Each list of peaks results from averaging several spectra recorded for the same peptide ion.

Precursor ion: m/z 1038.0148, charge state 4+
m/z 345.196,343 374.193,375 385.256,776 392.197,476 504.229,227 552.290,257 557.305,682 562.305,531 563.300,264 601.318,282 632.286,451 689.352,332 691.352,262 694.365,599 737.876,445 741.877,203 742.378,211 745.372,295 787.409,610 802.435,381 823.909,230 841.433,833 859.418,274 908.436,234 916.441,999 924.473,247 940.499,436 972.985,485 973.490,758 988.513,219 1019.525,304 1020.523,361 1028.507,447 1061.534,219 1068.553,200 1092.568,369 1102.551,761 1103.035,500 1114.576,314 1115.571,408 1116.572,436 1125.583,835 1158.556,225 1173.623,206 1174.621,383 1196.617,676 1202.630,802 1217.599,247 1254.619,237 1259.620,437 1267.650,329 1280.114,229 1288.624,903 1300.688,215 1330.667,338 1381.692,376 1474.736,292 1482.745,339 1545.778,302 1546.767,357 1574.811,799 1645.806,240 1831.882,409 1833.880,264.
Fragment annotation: [(385.256, "y3"), (557.305, "y5"), (694.365, "y6"), (841.433, "y7"), (940.499, "y8"), (1068.553, "y9"), (1125.583, "y10"), (563.300, "y10 2+"), (1196.617, "y11"), (1267.650, "y12"), (1381.692, "y13"), (691.352, "y13 2+"), (1482.745, "y14"), (741.877, "y14 2+"), (1645.806, "y15"), (1831.882, "y17"), (916.441, "y17 2+"), (972.985, "y18 2+"), (1288.624, "y23 2+"), (859.418, "y23 3+"), (1259.620, "y33 3+"), (787.409, "b7"), (924.473, "b8"), (1061.534, "b9"), (1174.621, "b10"), (1474.736, "b12"), (737.876, "b12 2+"), (973.490, "b16 2+"), (1103.035, "b18 2+"), (1028.507, "y19-NH3 2+"), (1280.114, "y23-NH3 2+"), (345.196, "a3"), (504.229, "PFQM internal"), (552.290, "PFGLH internal"), (632.286, "PFQMQ internal"), (689.352, "PFGLHH internal"), (745.372, "PFQMQI internal"), (742.378, "y14 2+ iso1")]
Best candidate: C(+57.02)LVPFGLHHIWNVPFQMQIGEYTNAAGQVFHGDIPR
Certainty: 99%
Other possibilities: none close
Modifications: carbamidomethylation on C1
Matched intensity: 63%
Order not fixed by the main ion series: C1-V3, P4-L7, W11-N12, P14-Q16, M17-Q18, G20-E21, G32-D33, I34-R36

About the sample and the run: The sample originates from Escherichia coli. Which fragmentation method? HCD.